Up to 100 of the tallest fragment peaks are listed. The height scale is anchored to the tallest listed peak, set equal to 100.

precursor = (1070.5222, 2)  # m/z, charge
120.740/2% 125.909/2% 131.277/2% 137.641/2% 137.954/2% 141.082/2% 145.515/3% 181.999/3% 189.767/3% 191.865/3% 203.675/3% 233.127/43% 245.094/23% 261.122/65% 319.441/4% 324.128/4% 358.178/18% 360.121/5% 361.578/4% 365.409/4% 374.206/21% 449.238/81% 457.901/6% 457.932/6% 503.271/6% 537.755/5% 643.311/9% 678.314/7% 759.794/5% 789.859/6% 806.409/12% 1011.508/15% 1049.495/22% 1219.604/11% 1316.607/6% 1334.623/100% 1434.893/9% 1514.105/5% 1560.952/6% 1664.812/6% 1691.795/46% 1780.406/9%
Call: HADPGSLGGSGLGLDPM[Oxidation]LPYLG - highly likely, 90%
Modifications: oxidation on M17 | Chemical formula: C94H146N24O31S | Theoretical neutral mass: 2139.0307 Da | Share of listed intensity explained: 79% | Cleavages seen: 7 of 21 | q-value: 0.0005 | Measured neutral mass: 2139.030 Da
Peak labels:
| m/z | ion |
|---|---|
| 233.127 | internal-PY-CO |
| 245.094 | internal-PM[Oxidation] |
| 261.122 | internal-PY |
| 324.128 | b3 |
| 358.178 | internal-PM[Oxidation]L |
| 360.121 | internal-DPM[Oxidation] |
| 374.206 | internal-LPY |
| 449.238 | y4 |
| 678.314 | b7 |
| 789.859 | b17 2+ |
| 806.409 | y7 |
| 1049.495 | b12 |
| 1219.604 | b14 |
| 1316.607 | b15-H2O |
| 1334.623 | b15 |
| 1691.795 | b18 |

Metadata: This sample is of Arabidopsis thaliana origin. Sample conditions: strain: Col-0; extract: anti-YFP co-immunoprecipitate. The digestion used trypsin. Measurements were performed with Q Exactive as the instrument. Processing: isotope clusters collapsed and converted to charge 1; other peaks left as measured.